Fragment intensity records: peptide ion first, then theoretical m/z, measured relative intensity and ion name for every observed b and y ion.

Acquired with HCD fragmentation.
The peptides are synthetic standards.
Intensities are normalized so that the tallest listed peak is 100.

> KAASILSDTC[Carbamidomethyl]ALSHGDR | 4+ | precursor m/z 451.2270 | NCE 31
175.119  19 = y1
200.139  2 = b2
242.617  3 = y4^2
271.176  6 = b3
286.133  6 = y5^2
292.692  1 = b6^2
305.808  1 = y8^3
336.208  1 = b7^2
339.491  2 = y9^3
342.675  2 = y6^2
347.167  24 = y3
358.208  12 = b4
378.193  13 = y7^2
458.209  31 = y8^2
471.293  100 = b5
484.226  27 = y4
508.733  43 = y9^2
566.246  24 = y10^2
571.258  58 = y5
584.377  17 = b6
609.762  60 = y11^2
666.304  7 = y12^2
684.342  35 = y6
755.379  38 = y7
786.436  2 = b8
915.410  15 = y8
1016.458  2 = y9

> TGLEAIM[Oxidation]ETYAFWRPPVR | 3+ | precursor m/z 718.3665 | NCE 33
159.076  42 = b2
175.119  43 = y1
272.160  51 = b3
401.203  24 = b4
468.293  48 = y4
472.240  26 = b5
479.275  10 = y7^2
514.793  8 = y8^2
596.325  17 = y9^2
646.849  50 = y10^2
711.370  78 = y11^2
784.888  100 = y12^2
841.430  63 = y13^2
876.948  82 = y14^2
941.469  63 = y15^2
998.011  3 = y16^2
1026.522  6 = y17^2
1191.642  6 = y9

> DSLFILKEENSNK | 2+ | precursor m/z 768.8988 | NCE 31
147.113  29 = y1
203.066  16 = b2
261.156  32 = y2
316.150  88 = b3
348.188  13 = y3
462.231  24 = y4
463.219  90 = b4
481.251  9 = y8^2
537.793  15 = y9^2
576.303  29 = b5
591.273  17 = y5
611.327  45 = y10^2
667.869  17 = y11^2
689.387  10 = b6
711.385  20 = y12^2
720.316  40 = y6
848.411  68 = y7
961.495  100 = y8
1074.579  55 = y9
1075.567  26 = b9
1221.647  25 = y10
1276.642  6 = b11
1390.685  4 = b12

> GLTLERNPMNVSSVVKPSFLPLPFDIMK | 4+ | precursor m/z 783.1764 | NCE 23
147.113  4 = y1
171.113  3 = b2
272.160  3 = b3
375.696  8 = y6^2
392.719  2 = b7^2
441.246  3 = b8^2
480.765  17 = y8^2
537.307  2 = y9^2
563.787  11 = b10^2
613.322  13 = b11^2
656.838  3 = b12^2
670.388  3 = b6
700.354  3 = b13^2
749.888  4 = b14^2
750.385  41 = y6
766.931  3 = y13^2
784.431  100 = b7
799.422  5 = b15^2
816.465  5 = y14^2
863.469  8 = b16^2
863.470  8 = y7
865.999  3 = y15^2
909.515  11 = y16^2
915.820  5 = y24^3
953.031  27 = y17^2
953.515  34 = y25^3
955.512  5 = b18^2
960.522  40 = y8
987.198  4 = y26^3
1002.566  9 = y18^2
1012.524  7 = b9
1029.046  14 = b19^2
1059.587  19 = y19^2
1085.588  15 = b20^2
1126.567  6 = b10
1225.636  6 = b11
1404.760  5 = y12
1597.837  4 = b15

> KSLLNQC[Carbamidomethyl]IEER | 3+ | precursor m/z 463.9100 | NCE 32
175.119  71 = y1
304.162  53 = y2
329.218  27 = b3
342.706  11 = b6^2
433.204  100 = y3
442.302  32 = b4
546.288  90 = y4
556.345  7 = b5
684.404  11 = b6
706.319  62 = y5

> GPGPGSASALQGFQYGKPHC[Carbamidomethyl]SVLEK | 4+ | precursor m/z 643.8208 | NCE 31
147.113  14 = y1
155.081  19 = b2
212.103  13 = b3
276.155  7 = y2
309.156  5 = b4
366.177  5 = b5
389.239  9 = y3
436.718  2 = y7^2
439.892  2 = y11^3
453.209  7 = b6
482.578  2 = y12^3
485.245  15 = y8^2
488.308  2 = y4
524.246  5 = b7
531.601  8 = y13^3
549.292  4 = y9^2
550.608  11 = y14^3
577.803  25 = y10^2
593.294  19 = y15^3
611.278  9 = b8
630.989  3 = y16^3
654.668  2 = y17^3
659.335  63 = y11^2
682.315  63 = b9
683.679  3 = y18^3
707.358  2 = y19^3
723.364  32 = y12^2
735.371  8 = y6
736.369  4 = y20^3
755.376  3 = y21^3
766.376  2 = b23^3
787.727  9 = y22^3
795.400  34 = b10
796.898  22 = y13^2
806.734  13 = y23^3
809.390  2 = b24^3
825.409  100 = y14^2
872.429  9 = y7
889.438  23 = y15^2
923.458  5 = b11
945.980  7 = y16^2
969.482  38 = y8
980.480  10 = b12
981.499  9 = y17^2
999.468  2 = b20^2
1025.015  6 = y18^2
1060.533  4 = y19^2
1127.548  2 = b13
1132.560  3 = y21^2
1154.599  8 = y10
1317.662  4 = y11

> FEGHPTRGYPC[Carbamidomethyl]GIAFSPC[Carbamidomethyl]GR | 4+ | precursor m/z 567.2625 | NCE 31
175.119  7 = y1
232.140  4 = y2
245.116  48 = y4^2
277.118  3 = b2
288.632  15 = y5^2
334.140  1 = b3
362.166  2 = y6^2
392.171  16 = y3
441.714  2 = b8^2
453.868  2 = b12^3
471.199  15 = b4
489.224  100 = y4
515.242  2 = b14^3
523.246  13 = b9^2
533.250  2 = y14^3
571.773  3 = b10^2
576.256  51 = y5
593.275  3 = b16^3
651.788  14 = b11^2
680.299  77 = b12^2
723.324  47 = y6
736.841  45 = b13^2
772.359  56 = b14^2
794.361  32 = y7
845.893  7 = b15^2
889.409  7 = b16^2
907.445  2 = y8
1045.485  8 = b9
1359.590  3 = b12

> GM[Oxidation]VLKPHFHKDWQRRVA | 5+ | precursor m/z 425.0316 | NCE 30
205.064  21 = b2
304.133  6 = b3
315.196  3 = y5^2
345.224  2 = y3
353.533  8 = y8^3
399.220  11 = y9^3
408.235  65 = y6^2
448.242  14 = y10^3
465.749  51 = y7^2
493.929  44 = y11^3
498.255  1 = b12^3
526.280  100 = y12^3
529.796  31 = y8^2
568.978  34 = y13^3
598.326  26 = y9^2
606.673  9 = y14^3
671.860  32 = y10^2
740.389  18 = y11^2
788.916  34 = y12^2
815.464  2 = y6

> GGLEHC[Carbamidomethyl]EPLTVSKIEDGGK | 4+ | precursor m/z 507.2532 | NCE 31
115.050  11 = b2
147.113  12 = y1
204.134  7 = y2
228.134  8 = b3
261.156  46 = y3
309.658  3 = y6^2
311.506  1 = y9^3
357.177  2 = b4
373.706  10 = y7^2
376.183  19 = y4
392.158  8 = b7^2
415.235  21 = y12^3
417.222  50 = y8^2
440.685  38 = b8^2
458.249  4 = y13^3
466.756  34 = y9^2
494.236  9 = b5
497.227  4 = b9^2
505.225  29 = y5
517.280  100 = y10^2
547.750  2 = b10^2
557.279  14 = y15^3
573.822  24 = y11^2
589.286  5 = b16^3
600.293  9 = y16^3
618.309  56 = y6
622.348  36 = y12^2
637.988  9 = y17^3
654.266  14 = b6
746.404  19 = y7
766.885  9 = y14^2
783.309  59 = b7
833.436  82 = y8
880.362  7 = b8
932.505  13 = y9
993.446  5 = b9
1033.552  16 = y10
1243.689  1 = y12

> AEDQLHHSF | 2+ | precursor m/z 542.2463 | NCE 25
166.086  24 = y1
201.087  57 = b2
253.118  38 = y2
316.114  19 = b3
384.693  23 = y6^2
390.177  35 = y3
416.191  10 = b7^2
442.206  100 = y7^2
444.173  23 = b4
459.707  49 = b8^2
506.728  35 = y8^2
527.236  56 = y4
557.257  17 = b5
640.320  28 = y5
694.315  28 = b6
768.379  17 = y6
831.374  23 = b7
883.406  82 = y7

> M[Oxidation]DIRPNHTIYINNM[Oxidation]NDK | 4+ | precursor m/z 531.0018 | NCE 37
147.113  30 = y1
262.140  12 = y2
263.070  5 = b2
372.179  16 = b6^2
376.183  19 = y3
432.698  4 = y7^2
440.708  44 = b7^2
460.219  6 = y11^3
491.232  100 = b8^2
523.218  14 = y4
532.255  6 = b4
547.774  31 = b9^2
621.295  23 = y10^2
629.306  23 = b10^2
629.308  23 = b5
637.261  17 = y5
685.848  3 = b11^2
742.869  3 = b12^2
743.350  18 = b6
751.304  21 = y6
864.388  3 = y7
880.409  9 = b7
981.457  5 = b8
1094.541  3 = b9